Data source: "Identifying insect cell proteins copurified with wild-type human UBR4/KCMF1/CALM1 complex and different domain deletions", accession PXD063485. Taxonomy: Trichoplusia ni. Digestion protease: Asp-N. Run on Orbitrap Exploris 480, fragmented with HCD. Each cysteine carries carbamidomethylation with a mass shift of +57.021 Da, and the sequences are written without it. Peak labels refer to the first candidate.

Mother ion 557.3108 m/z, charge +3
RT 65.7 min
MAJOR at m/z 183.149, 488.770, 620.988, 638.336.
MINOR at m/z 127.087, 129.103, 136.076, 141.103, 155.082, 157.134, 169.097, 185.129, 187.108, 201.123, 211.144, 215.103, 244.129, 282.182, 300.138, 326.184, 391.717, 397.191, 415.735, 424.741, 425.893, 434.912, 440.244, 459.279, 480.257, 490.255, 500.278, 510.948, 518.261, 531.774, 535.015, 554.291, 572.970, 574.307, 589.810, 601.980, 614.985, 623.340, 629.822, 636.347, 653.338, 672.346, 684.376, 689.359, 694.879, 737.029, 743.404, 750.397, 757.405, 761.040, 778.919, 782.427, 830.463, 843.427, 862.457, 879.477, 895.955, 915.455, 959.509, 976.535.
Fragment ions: {"y3+ +RRQ": 459.279, "y6+ +PPE": 782.427, "y6++": 391.717, "y7+ +P": 879.477, "y7++": 440.244, "y8+ +P": 976.535, "y8++": 488.770, "y9++ +M": 554.291, "y10++ +A": 589.810, "y11++ +P": 638.336, "y12++ +L": 694.879, "y13++ +P": 743.404, "y14++ +A": 778.919, "b2+ +LA": 185.129, "b3+ +P": 282.182, "b13++": 684.376, "y7-NH3+": 862.457, "y8-NH3+": 959.509, "y8-NH3++": 480.257, "y11-NH3++": 629.822, "a2+": 157.134, "internal-AP-CO": 141.103, "internal-AP": 169.097, "internal-PL-CO": 183.149, "internal-PL": 211.144, "internal-PAM": 300.138, "internal-PAMP": 397.191, "internal-PPPPE": 518.261}
Plausible peptides:
1) LAPLPAMPPPPERRQ: 99%
Elemental formula: C75H124N22O19S; Monoisotopic mass: 1668.9134 Da; Explained intensity: 62%; Backbone bonds with an ion: 11 of 14; Species: Trichoplusia ni; Order not shown by the fragments: P10-E12, R14-Q15